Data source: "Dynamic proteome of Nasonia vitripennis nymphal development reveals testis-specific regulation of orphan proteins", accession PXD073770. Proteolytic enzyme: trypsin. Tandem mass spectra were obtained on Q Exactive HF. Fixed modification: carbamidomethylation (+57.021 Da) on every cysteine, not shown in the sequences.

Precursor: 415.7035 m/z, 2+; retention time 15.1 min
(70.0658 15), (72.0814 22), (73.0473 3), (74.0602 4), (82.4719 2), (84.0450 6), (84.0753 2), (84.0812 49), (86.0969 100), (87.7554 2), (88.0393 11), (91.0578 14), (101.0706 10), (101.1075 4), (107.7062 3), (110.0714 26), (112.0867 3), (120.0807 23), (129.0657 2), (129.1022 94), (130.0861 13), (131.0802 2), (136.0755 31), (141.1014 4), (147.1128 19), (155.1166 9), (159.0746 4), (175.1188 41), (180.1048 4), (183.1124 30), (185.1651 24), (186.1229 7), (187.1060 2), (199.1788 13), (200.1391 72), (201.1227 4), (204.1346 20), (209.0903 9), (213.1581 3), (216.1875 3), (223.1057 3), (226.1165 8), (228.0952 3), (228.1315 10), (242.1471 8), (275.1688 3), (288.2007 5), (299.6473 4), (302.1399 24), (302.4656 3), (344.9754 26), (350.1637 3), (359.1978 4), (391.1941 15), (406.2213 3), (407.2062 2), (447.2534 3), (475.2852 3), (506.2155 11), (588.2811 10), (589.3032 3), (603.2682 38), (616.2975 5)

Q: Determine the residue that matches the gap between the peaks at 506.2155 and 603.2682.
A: Observed difference: 97.0527. Matching residue: proline (P). Residue mass: 97.0528.

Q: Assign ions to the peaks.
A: 86.0969 = imm. L/I | 200.1391 = a2 | 175.1188 = y1 | 603.2682 = y5 | 302.1399 = y5++ | 70.0658 = imm. P | 391.1941 = y3 | 88.0393 = imm. D | 506.2155 = y4 | 228.1315 = b2 | 84.0450 = imm. E-H2O | 350.1637 = y6-NH3++ | 112.0867 = imm. R-NH3

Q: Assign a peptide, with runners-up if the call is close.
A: NLPDSER
Match probability: 90%

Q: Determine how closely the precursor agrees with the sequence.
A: Error -0.7 ppm vs. calculated m/z 415.7038.